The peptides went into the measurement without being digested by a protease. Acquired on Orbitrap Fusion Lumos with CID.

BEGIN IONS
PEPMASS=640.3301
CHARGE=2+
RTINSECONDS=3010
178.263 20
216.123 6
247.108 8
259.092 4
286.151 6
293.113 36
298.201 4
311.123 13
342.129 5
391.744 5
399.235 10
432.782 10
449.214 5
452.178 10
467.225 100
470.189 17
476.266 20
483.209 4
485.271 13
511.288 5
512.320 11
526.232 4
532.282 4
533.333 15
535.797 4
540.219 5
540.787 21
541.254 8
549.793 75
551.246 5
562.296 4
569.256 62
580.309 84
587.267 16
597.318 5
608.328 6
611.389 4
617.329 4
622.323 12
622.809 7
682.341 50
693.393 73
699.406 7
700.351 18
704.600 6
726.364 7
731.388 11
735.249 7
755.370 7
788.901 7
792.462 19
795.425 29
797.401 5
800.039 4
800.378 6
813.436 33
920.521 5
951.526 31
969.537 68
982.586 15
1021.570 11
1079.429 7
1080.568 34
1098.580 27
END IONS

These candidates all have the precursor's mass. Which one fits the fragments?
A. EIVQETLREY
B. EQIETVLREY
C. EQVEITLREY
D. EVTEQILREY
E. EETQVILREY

Option E: EETQVILREY.

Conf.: high, 99%
Peaks accounted for: y2 = 311.12; y3 = 467.23; y4 = 580.31; y5 = 693.39; y6 = 792.46; y7 = 920.52; y8 = 1021.57; y8^2+ = 511.29; b2 = 259.09; b5 = 587.27; b6 = 700.35; b7 = 813.44; b8 = 969.54; b8^2+ = 485.27; b9 = 1098.58; b9^2+ = 549.79; y2-H2O = 293.11; y3-H2O = 449.21; y4-H2O = 562.30; b3-H2O = 342.13; b4-H2O = 470.19; b5-H2O = 569.26; b6-H2O = 682.34; b7-H2O = 795.43; b8-H2O = 951.53; b8-H2O^2+ = 476.27; b9-H2O = 1080.57; b9-H2O^2+ = 540.79; RE internal = 286.15; LRE internal = 399.24; ILRE internal = 512.32